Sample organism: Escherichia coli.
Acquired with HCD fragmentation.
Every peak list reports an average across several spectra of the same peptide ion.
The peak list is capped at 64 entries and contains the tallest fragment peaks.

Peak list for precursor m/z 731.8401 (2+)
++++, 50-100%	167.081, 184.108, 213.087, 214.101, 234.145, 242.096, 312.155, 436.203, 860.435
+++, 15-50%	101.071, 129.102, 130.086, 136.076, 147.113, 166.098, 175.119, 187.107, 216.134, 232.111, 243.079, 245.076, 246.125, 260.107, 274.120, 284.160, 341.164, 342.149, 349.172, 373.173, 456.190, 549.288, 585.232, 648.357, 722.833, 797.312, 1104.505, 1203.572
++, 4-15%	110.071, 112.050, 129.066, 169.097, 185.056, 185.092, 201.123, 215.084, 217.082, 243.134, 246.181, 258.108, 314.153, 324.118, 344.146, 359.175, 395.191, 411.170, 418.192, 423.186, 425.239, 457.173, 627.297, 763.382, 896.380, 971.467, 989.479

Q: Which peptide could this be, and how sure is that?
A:
* QMVDEPDVLSDSK (almost certain)

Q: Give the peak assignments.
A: y2 at 234.145 | y8 at 860.435 | int PD at 213.087 | y4 at 436.203 | int PDV at 312.155 | b2-H2O at 242.096 | y1-H2O at 129.102 | a2 at 232.111 | y5 at 549.288 | int DE at 245.076 | b4-H2O at 456.190 | y1 at 147.113 | b2 at 260.107 | y6 at 648.357 | y10 at 1104.505 | y1-NH3 at 130.086 | y3 at 349.172 | b5-H2O at 585.232 | b3-NH3 at 342.149 | b7-H2O at 797.312 | a1 at 101.071 | b3-H2O at 341.164 | y11 at 1203.572 | precursor-H2O²⁺ at 722.833 | y2-H2O at 216.134 | b2-NH3 at 243.079 | int PDVLSD at 627.297 | b4-NH3 at 457.173 | b3 at 359.175 | y9 at 989.479 | int VDE at 344.146 | int PDVL at 425.239 | int LS at 201.123 | y4-H2O at 418.192 | y9-H2O at 971.467 | y7 at 763.382 | int DE-CO at 217.082 | int PD-CO at 185.092 | b8-H2O at 896.380

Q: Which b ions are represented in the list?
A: b2 and b3.